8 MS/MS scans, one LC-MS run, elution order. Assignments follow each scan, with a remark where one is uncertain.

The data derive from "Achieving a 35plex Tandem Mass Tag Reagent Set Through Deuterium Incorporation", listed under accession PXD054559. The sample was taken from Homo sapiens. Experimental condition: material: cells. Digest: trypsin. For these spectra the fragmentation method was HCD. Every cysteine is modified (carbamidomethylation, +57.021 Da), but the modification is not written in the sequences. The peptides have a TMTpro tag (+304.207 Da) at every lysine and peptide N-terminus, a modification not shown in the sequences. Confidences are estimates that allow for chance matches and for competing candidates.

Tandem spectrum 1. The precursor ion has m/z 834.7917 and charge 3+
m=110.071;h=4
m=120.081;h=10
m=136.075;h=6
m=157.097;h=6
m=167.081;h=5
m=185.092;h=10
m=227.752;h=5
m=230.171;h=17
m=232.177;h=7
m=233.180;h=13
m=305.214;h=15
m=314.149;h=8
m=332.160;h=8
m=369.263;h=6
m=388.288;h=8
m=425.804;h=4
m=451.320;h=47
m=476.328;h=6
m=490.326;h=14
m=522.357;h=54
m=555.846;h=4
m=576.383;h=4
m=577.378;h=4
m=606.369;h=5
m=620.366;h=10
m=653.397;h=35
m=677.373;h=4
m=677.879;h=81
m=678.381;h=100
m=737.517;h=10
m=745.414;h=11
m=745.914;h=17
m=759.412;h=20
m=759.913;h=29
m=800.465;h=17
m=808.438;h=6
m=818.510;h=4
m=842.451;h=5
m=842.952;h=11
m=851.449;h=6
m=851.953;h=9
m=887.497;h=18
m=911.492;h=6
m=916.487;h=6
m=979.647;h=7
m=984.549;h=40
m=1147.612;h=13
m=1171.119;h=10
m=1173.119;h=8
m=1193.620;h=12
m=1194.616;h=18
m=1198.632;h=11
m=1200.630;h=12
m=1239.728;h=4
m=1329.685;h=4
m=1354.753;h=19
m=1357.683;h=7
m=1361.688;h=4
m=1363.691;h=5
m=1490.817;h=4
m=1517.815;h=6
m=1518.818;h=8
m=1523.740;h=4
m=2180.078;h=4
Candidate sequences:
  KLEMEDYPSFMAK at M+1: high, 99%
Bond coverage: 12 of 12
Organism: Homo sapiens
Peak annotations:
m=110.071;h=4 ?
m=120.081;h=10 immonium F
m=136.075;h=6 immonium Y
m=157.097;h=6 internal PS-CO
m=167.081;h=5 internal PS-H2O
m=185.092;h=10 internal PS
m=227.752;h=5 ?
m=230.171;h=17 ?
m=232.177;h=7 ?
m=233.180;h=13 ?
m=305.214;h=15 whole tag
m=314.149;h=8 internal PSF-H2O
m=332.160;h=8 internal PSF
m=369.263;h=6 b1++
m=388.288;h=8 ?
m=425.804;h=4 b2++
m=451.320;h=47 y1
m=476.328;h=6 ?
m=490.326;h=14 b3++
m=522.357;h=54 y2
m=555.846;h=4 b4++
m=576.383;h=4 ?
m=577.378;h=4 ?
m=606.369;h=5 ?
m=620.366;h=10 b5++
m=653.397;h=35 y3
m=677.373;h=4 ?
m=677.879;h=81 b6++
m=678.381;h=100 b6++ M+1
m=737.517;h=10 b1
m=745.414;h=11 ?
m=745.914;h=17 ?
m=759.412;h=20 b7++
m=759.913;h=29 b7++ M+1
m=800.465;h=17 y4
m=808.438;h=6 ?
m=818.510;h=4 ?
m=842.451;h=5 b9-H2O++
m=842.952;h=11 b9-H2O++ M+1
m=851.449;h=6 b9++
m=851.953;h=9 b9++ M+1
m=887.497;h=18 y5
m=911.492;h=6 ?
m=916.487;h=6 ?
m=979.647;h=7 b3
m=984.549;h=40 y6
m=1147.612;h=13 y7
m=1171.119;h=10 ?
m=1173.119;h=8 ?
m=1193.620;h=12 ?
m=1194.616;h=18 ?
m=1198.632;h=11 ?
m=1200.630;h=12 ?
m=1239.728;h=4 b5
m=1329.685;h=4 ?
m=1354.753;h=19 b6
m=1357.683;h=7 ?
m=1361.688;h=4 ?
m=1363.691;h=5 ?
m=1490.817;h=4 ?
m=1517.815;h=6 b7
m=1518.818;h=8 b7 M+1
m=1523.740;h=4 ?
m=2180.078;h=4 ?

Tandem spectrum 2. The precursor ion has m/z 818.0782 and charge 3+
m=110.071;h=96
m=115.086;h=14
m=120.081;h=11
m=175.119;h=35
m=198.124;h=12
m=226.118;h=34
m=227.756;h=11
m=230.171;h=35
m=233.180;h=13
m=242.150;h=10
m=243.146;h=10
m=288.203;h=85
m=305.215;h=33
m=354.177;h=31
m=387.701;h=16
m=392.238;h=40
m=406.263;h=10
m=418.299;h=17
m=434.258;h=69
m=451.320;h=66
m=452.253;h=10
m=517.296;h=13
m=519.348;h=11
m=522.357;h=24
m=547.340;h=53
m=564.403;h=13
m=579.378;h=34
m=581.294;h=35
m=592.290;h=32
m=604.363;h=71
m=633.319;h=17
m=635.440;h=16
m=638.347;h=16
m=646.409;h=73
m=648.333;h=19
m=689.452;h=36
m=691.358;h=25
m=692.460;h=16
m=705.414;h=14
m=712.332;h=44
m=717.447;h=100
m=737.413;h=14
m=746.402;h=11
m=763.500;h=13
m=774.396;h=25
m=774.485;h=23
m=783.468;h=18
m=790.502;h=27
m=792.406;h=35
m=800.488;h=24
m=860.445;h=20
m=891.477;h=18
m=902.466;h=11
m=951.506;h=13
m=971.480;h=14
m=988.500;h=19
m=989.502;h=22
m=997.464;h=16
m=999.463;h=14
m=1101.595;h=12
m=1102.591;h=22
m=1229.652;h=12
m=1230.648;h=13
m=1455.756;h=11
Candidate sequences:
  M[Oxidation]EMPSTPQQLQNLTEDIR at M+1: high, 98%
Bond coverage: 12 of 17
Organism: Homo sapiens
Peak annotations:
m=110.071;h=96 ?
m=115.086;h=14 ?
m=120.081;h=11 ?
m=175.119;h=35 y1
m=198.124;h=12 ?
m=226.118;h=34 ?
m=227.756;h=11 ?
m=230.171;h=35 ?
m=233.180;h=13 ?
m=242.150;h=10 ?
m=243.146;h=10 ?
m=288.203;h=85 y2
m=305.215;h=33 whole tag
m=354.177;h=31 ?
m=387.701;h=16 ?
m=392.238;h=40 ?
m=406.263;h=10 ?
m=418.299;h=17 ?
m=434.258;h=69 ?
m=451.320;h=66 ?
m=452.253;h=10 b1
m=517.296;h=13 b2-CH4SO
m=519.348;h=11 ?
m=522.357;h=24 ?
m=547.340;h=53 ?
m=564.403;h=13 ?
m=579.378;h=34 ?
m=581.294;h=35 b2
m=592.290;h=32 ?
m=604.363;h=71 ?
m=633.319;h=17 y5
m=635.440;h=16 ?
m=638.347;h=16 ?
m=646.409;h=73 ?
m=648.333;h=19 b3-CH4SO
m=689.452;h=36 ?
m=691.358;h=25 ?
m=692.460;h=16 ?
m=705.414;h=14 ?
m=712.332;h=44 b3
m=717.447;h=100 ?
m=737.413;h=14 ?
m=746.402;h=11 y6
m=763.500;h=13 ?
m=774.396;h=25 ?
m=774.485;h=23 ?
m=783.468;h=18 ?
m=790.502;h=27 ?
m=792.406;h=35 ?
m=800.488;h=24 ?
m=860.445;h=20 y7
m=891.477;h=18 ?
m=902.466;h=11 ?
m=951.506;h=13 ?
m=971.480;h=14 y8-NH3
m=988.500;h=19 y8
m=989.502;h=22 y8 M+1
m=997.464;h=16 b6
m=999.463;h=14 ?
m=1101.595;h=12 y9
m=1102.591;h=22 y9 M+1
m=1229.652;h=12 y10
m=1230.648;h=13 y10 M+1
m=1455.756;h=11 ?

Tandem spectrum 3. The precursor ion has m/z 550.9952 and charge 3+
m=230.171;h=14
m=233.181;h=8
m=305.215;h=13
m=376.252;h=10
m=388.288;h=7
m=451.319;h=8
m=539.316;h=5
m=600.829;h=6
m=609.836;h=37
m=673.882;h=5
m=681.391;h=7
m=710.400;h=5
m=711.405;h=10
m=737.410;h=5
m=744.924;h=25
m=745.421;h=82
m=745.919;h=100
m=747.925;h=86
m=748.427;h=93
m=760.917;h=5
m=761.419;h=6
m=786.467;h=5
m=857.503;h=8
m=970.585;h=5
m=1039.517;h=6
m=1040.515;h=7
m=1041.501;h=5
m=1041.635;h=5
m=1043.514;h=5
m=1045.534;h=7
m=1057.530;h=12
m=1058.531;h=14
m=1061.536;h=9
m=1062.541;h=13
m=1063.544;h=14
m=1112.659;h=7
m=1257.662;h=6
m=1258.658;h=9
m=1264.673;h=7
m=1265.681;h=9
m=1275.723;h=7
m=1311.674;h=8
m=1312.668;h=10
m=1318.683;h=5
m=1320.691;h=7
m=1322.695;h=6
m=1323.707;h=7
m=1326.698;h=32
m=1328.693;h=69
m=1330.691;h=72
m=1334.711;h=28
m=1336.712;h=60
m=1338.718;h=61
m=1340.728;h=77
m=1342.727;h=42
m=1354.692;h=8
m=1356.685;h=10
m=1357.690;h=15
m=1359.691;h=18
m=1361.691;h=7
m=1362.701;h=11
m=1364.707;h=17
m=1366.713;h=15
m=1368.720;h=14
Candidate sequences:
  AYAALAALEK with a sodium ion in place of a proton (+21.982 Da); the site is not settled: low, 40%
Peak annotations:
m=230.171;h=14 ?
m=233.181;h=8 ?
m=305.215;h=13 whole tag
m=376.252;h=10 b1
m=388.288;h=7 ?
m=451.319;h=8 y1
m=539.316;h=5 b2
m=600.829;h=6 ?
m=609.836;h=37 ?
m=673.882;h=5 ?
m=681.391;h=7 b4
m=710.400;h=5 ?
m=711.405;h=10 ?
m=737.410;h=5 ?
m=744.924;h=25 ?
m=745.421;h=82 ?
m=745.919;h=100 ?
m=747.925;h=86 ?
m=748.427;h=93 ?
m=760.917;h=5 ?
m=761.419;h=6 ?
m=786.467;h=5 y4
m=857.503;h=8 y5
m=970.585;h=5 y6
m=1039.517;h=6 ?
m=1040.515;h=7 ?
m=1041.501;h=5 ?
m=1041.635;h=5 y7
m=1043.514;h=5 ?
m=1045.534;h=7 ?
m=1057.530;h=12 ?
m=1058.531;h=14 ?
m=1061.536;h=9 ?
m=1062.541;h=13 ?
m=1063.544;h=14 ?
m=1112.659;h=7 y8
m=1257.662;h=6 ?
m=1258.658;h=9 ?
m=1264.673;h=7 ?
m=1265.681;h=9 ?
m=1275.723;h=7 y9
m=1311.674;h=8 ?
m=1312.668;h=10 ?
m=1318.683;h=5 ?
m=1320.691;h=7 ?
m=1322.695;h=6 ?
m=1323.707;h=7 ?
m=1326.698;h=32 ?
m=1328.693;h=69 ?
m=1330.691;h=72 ?
m=1334.711;h=28 ?
m=1336.712;h=60 ?
m=1338.718;h=61 ?
m=1340.728;h=77 ?
m=1342.727;h=42 ?
m=1354.692;h=8 ?
m=1356.685;h=10 ?
m=1357.690;h=15 ?
m=1359.691;h=18 ?
m=1361.691;h=7 ?
m=1362.701;h=11 ?
m=1364.707;h=17 ?
m=1366.713;h=15 ?
m=1368.720;h=14 ?

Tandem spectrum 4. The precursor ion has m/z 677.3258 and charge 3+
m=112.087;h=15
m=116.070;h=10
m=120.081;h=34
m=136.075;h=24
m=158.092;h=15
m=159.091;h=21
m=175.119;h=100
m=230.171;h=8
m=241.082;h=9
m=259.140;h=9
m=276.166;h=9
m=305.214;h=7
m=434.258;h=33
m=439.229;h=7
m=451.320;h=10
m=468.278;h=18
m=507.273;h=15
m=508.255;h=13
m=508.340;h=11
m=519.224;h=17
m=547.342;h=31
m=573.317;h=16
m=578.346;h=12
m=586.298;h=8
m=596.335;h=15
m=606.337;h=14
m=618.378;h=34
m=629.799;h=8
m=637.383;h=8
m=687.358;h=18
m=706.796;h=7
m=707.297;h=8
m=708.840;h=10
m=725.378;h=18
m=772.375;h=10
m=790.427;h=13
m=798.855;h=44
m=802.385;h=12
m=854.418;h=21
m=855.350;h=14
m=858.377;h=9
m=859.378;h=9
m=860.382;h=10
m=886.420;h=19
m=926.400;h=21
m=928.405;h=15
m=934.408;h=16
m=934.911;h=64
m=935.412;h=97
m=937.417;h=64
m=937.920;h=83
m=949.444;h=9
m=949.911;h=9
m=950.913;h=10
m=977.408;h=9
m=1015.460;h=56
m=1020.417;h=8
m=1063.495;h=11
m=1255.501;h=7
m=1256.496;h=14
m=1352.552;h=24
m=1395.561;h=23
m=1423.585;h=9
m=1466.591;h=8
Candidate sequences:
  ELAPYDENWFYTR plus a sodium ion in place of a proton (+21.982 Da), site not determined: fairly high, 90%
Organism: Homo sapiens
Peak annotations:
m=112.087;h=15 immonium R-NH3
m=116.070;h=10 ?
m=120.081;h=34 immonium F
m=136.075;h=24 immonium Y
m=158.092;h=15 y1-NH3
m=159.091;h=21 immonium W
m=175.119;h=100 y1
m=230.171;h=8 ?
m=241.082;h=9 ?
m=259.140;h=9 y2-NH3
m=276.166;h=9 y2
m=305.214;h=7 whole tag
m=434.258;h=33 b1
m=439.229;h=7 y3
m=451.320;h=10 ?
m=468.278;h=18 ?
m=507.273;h=15 ?
m=508.255;h=13 ?
m=508.340;h=11 ?
m=519.224;h=17 ?
m=547.342;h=31 b2
m=573.317;h=16 ?
m=578.346;h=12 ?
m=586.298;h=8 y4
m=596.335;h=15 ?
m=606.337;h=14 ?
m=618.378;h=34 b3
m=629.799;h=8 ?
m=637.383;h=8 ?
m=687.358;h=18 ?
m=706.796;h=7 y10++
m=707.297;h=8 y10++ M+1
m=708.840;h=10 ?
m=725.378;h=18 ?
m=772.375;h=10 y5
m=790.427;h=13 ?
m=798.855;h=44 y12++
m=802.385;h=12 ?
m=854.418;h=21 ?
m=855.350;h=14 ?
m=858.377;h=9 ?
m=859.378;h=9 ?
m=860.382;h=10 ?
m=886.420;h=19 y6
m=926.400;h=21 ?
m=928.405;h=15 ?
m=934.408;h=16 ?
m=934.911;h=64 ?
m=935.412;h=97 ?
m=937.417;h=64 ?
m=937.920;h=83 ?
m=949.444;h=9 ?
m=949.911;h=9 ?
m=950.913;h=10 ?
m=977.408;h=9 ?
m=1015.460;h=56 y7
m=1020.417;h=8 ?
m=1063.495;h=11 ?
m=1255.501;h=7 ?
m=1256.496;h=14 ?
m=1352.552;h=24 ?
m=1395.561;h=23 y10-NH3
m=1423.585;h=9 ?
m=1466.591;h=8 y11-NH3

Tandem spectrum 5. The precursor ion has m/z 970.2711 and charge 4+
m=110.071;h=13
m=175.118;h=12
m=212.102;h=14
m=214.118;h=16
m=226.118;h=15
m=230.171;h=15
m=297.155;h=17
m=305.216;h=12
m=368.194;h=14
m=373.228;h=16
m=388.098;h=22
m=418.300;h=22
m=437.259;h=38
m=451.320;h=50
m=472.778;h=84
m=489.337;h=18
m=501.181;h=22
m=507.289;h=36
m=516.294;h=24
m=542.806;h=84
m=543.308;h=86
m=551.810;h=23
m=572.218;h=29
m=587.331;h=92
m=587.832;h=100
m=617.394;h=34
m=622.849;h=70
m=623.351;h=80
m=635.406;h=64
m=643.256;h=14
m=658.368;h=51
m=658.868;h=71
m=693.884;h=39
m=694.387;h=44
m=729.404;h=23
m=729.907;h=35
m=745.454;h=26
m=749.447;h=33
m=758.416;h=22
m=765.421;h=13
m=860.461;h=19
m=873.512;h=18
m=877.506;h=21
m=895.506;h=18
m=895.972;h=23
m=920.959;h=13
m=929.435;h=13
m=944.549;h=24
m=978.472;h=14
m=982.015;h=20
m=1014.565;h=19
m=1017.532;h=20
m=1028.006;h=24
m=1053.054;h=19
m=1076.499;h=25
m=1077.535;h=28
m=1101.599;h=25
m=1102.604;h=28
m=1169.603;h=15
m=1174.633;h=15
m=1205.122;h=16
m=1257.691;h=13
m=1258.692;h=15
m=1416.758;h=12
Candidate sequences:
  LAQQQASAAAAAAAATAAATAATTTSAGVSHQNPSK at M+3: fairly high, 90%
Bond coverage: 13 of 35
Organism: Homo sapiens
Peak annotations:
m=110.071;h=13 immonium H
m=175.118;h=12 ?
m=212.102;h=14 ?
m=214.118;h=16 internal AAA
m=226.118;h=15 ?
m=230.171;h=15 ?
m=297.155;h=17 ?
m=305.216;h=12 whole tag
m=368.194;h=14 ?
m=373.228;h=16 ?
m=388.098;h=22 ?
m=418.300;h=22 b1
m=437.259;h=38 ?
m=451.320;h=50 y1
m=472.778;h=84 ?
m=489.337;h=18 b2
m=501.181;h=22 ?
m=507.289;h=36 ?
m=516.294;h=24 ?
m=542.806;h=84 ?
m=543.308;h=86 ?
m=551.810;h=23 ?
m=572.218;h=29 ?
m=587.331;h=92 ?
m=587.832;h=100 ?
m=617.394;h=34 b3
m=622.849;h=70 ?
m=623.351;h=80 ?
m=635.406;h=64 y3
m=643.256;h=14 ?
m=658.368;h=51 ?
m=658.868;h=71 ?
m=693.884;h=39 ?
m=694.387;h=44 ?
m=729.404;h=23 ?
m=729.907;h=35 ?
m=745.454;h=26 b4
m=749.447;h=33 y4
m=758.416;h=22 ?
m=765.421;h=13 ?
m=860.461;h=19 ?
m=873.512;h=18 b5
m=877.506;h=21 y5
m=895.506;h=18 ?
m=895.972;h=23 ?
m=920.959;h=13 ?
m=929.435;h=13 ?
m=944.549;h=24 b6
m=978.472;h=14 ?
m=982.015;h=20 ?
m=1014.565;h=19 y6
m=1017.532;h=20 ?
m=1028.006;h=24 ?
m=1053.054;h=19 ?
m=1076.499;h=25 ?
m=1077.535;h=28 ?
m=1101.599;h=25 y7
m=1102.604;h=28 y7 M+1
m=1169.603;h=15 ?
m=1174.633;h=15 ?
m=1205.122;h=16 ?
m=1257.691;h=13 y9
m=1258.692;h=15 y9 M+1
m=1416.758;h=12 ?

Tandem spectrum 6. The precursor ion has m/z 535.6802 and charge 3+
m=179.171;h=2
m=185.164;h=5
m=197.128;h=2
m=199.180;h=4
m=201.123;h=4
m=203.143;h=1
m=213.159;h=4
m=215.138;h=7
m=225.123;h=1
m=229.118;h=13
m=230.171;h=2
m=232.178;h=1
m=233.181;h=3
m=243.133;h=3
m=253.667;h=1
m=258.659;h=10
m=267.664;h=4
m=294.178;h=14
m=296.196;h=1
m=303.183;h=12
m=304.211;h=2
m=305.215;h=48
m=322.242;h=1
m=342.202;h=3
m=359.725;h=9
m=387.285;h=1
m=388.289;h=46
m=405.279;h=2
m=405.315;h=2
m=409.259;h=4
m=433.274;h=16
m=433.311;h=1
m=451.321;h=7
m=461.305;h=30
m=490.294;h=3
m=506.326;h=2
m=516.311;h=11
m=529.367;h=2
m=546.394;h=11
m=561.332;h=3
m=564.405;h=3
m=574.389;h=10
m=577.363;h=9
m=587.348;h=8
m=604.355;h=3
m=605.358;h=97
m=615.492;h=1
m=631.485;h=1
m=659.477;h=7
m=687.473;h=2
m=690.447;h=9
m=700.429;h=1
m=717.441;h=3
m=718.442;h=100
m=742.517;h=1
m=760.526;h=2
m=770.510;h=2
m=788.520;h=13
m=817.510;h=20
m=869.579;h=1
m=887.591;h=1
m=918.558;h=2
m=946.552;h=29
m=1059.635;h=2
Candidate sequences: no confident match

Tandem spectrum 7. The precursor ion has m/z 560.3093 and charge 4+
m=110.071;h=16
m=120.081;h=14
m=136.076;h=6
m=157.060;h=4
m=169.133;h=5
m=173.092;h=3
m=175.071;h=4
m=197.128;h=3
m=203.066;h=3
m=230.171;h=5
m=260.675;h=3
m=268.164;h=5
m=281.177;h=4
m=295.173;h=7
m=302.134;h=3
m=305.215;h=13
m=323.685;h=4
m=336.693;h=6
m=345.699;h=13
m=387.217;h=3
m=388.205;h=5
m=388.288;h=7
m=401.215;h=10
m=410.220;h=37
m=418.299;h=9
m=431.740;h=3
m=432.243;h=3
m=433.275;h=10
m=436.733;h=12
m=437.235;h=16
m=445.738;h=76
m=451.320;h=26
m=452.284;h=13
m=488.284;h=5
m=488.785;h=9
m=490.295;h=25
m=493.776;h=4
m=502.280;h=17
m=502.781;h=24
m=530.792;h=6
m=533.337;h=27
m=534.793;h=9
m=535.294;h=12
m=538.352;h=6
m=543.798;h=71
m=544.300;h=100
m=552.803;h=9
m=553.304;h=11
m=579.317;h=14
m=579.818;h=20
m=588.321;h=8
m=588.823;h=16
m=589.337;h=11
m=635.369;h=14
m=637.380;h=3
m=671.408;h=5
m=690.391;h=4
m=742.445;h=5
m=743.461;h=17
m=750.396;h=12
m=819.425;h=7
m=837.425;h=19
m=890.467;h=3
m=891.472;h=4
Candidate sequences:
  FHTEALTALLSDD[Dehydrated]SK: medium, 75%
  FHTEALTALLSDDS[Dehydrated]K: very low, 10%
Organism: Homo sapiens
Peak annotations (top candidate):
m=110.071;h=16 immonium H
m=120.081;h=14 immonium F
m=136.076;h=6 ?
m=157.060;h=4 ?
m=169.133;h=5 ?
m=173.092;h=3 internal TA
m=175.071;h=4 internal SD-CO
m=197.128;h=3 ?
m=203.066;h=3 internal SD
m=230.171;h=5 ?
m=260.675;h=3 y2-H2O++
m=268.164;h=5 ?
m=281.177;h=4 ?
m=295.173;h=7 b2++
m=302.134;h=3 internal TEA
m=305.215;h=13 whole tag
m=323.685;h=4 ?
m=336.693;h=6 b3-H2O++
m=345.699;h=13 b3++
m=387.217;h=3 ?
m=388.205;h=5 ?
m=388.288;h=7 ?
m=401.215;h=10 b4-H2O++
m=410.220;h=37 b4++
m=418.299;h=9 ?
m=431.740;h=3 ?
m=432.243;h=3 ?
m=433.275;h=10 ?
m=436.733;h=12 b5-H2O++
m=437.235;h=16 ?
m=445.738;h=76 b5++
m=451.320;h=26 y1
m=452.284;h=13 b1
m=488.284;h=5 ?
m=488.785;h=9 ?
m=490.295;h=25 ?
m=493.776;h=4 ?
m=502.280;h=17 b6++
m=502.781;h=24 ?
m=530.792;h=6 ?
m=533.337;h=27 ?
m=534.793;h=9 ?
m=535.294;h=12 ?
m=538.352;h=6 y2
m=543.798;h=71 b7-H2O++
m=544.300;h=100 ?
m=552.803;h=9 b7++
m=553.304;h=11 b7++ M+1
m=579.317;h=14 b8-H2O++
m=579.818;h=20 ?
m=588.321;h=8 b8++
m=588.823;h=16 ?
m=589.337;h=11 b2
m=635.369;h=14 y3
m=637.380;h=3 ?
m=671.408;h=5 ?
m=690.391;h=4 b3
m=742.445;h=5 ?
m=743.461;h=17 ?
m=750.396;h=12 y4
m=819.425;h=7 b4
m=837.425;h=19 y5
m=890.467;h=3 b5
m=891.472;h=4 ?

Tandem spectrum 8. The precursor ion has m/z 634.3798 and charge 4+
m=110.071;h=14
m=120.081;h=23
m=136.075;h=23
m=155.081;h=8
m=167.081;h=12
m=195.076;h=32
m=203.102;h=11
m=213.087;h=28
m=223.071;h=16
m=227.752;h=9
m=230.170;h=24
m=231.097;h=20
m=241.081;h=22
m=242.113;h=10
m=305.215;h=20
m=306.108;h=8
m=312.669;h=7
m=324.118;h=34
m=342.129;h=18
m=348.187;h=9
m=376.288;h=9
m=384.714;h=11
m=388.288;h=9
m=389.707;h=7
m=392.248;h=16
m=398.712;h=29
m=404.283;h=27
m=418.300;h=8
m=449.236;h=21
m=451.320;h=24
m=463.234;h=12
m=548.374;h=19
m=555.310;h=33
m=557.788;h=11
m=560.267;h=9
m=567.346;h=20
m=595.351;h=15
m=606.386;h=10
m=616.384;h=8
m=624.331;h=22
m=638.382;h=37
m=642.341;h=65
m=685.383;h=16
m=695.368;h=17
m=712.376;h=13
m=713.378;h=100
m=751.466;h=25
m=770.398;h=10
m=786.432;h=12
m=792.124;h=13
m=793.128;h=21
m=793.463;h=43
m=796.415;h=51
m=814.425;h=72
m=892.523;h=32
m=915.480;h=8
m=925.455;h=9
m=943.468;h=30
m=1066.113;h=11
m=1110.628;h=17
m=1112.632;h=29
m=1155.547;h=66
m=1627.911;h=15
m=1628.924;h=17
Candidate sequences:
  VYALPEDLVEVKPK + a sodium ion in place of a proton (+21.982 Da) (site open): low, 40%
Peak annotations:
m=110.071;h=14 ?
m=120.081;h=23 ?
m=136.075;h=23 immonium Y
m=155.081;h=8 ?
m=167.081;h=12 ?
m=195.076;h=32 ?
m=203.102;h=11 ?
m=213.087;h=28 ?
m=223.071;h=16 ?
m=227.752;h=9 ?
m=230.170;h=24 ?
m=231.097;h=20 ?
m=241.081;h=22 ?
m=242.113;h=10 ?
m=305.215;h=20 whole tag
m=306.108;h=8 ?
m=312.669;h=7 ?
m=324.118;h=34 ?
m=342.129;h=18 ?
m=348.187;h=9 ?
m=376.288;h=9 a1
m=384.714;h=11 ?
m=388.288;h=9 ?
m=389.707;h=7 ?
m=392.248;h=16 ?
m=398.712;h=29 ?
m=404.283;h=27 b1
m=418.300;h=8 ?
m=449.236;h=21 ?
m=451.320;h=24 y1
m=463.234;h=12 ?
m=548.374;h=19 y2
m=555.310;h=33 ?
m=557.788;h=11 ?
m=560.267;h=9 ?
m=567.346;h=20 b2
m=595.351;h=15 y10+++
m=606.386;h=10 ?
m=616.384;h=8 ?
m=624.331;h=22 ?
m=638.382;h=37 b3
m=642.341;h=65 ?
m=685.383;h=16 ?
m=695.368;h=17 ?
m=712.376;h=13 ?
m=713.378;h=100 ?
m=751.466;h=25 b4
m=770.398;h=10 ?
m=786.432;h=12 ?
m=792.124;h=13 ?
m=793.128;h=21 ?
m=793.463;h=43 ?
m=796.415;h=51 ?
m=814.425;h=72 ?
m=892.523;h=32 y10++
m=915.480;h=8 ?
m=925.455;h=9 ?
m=943.468;h=30 ?
m=1066.113;h=11 y13++
m=1110.628;h=17 ?
m=1112.632;h=29 ?
m=1155.547;h=66 ?
m=1627.911;h=15 ?
m=1628.924;h=17 ?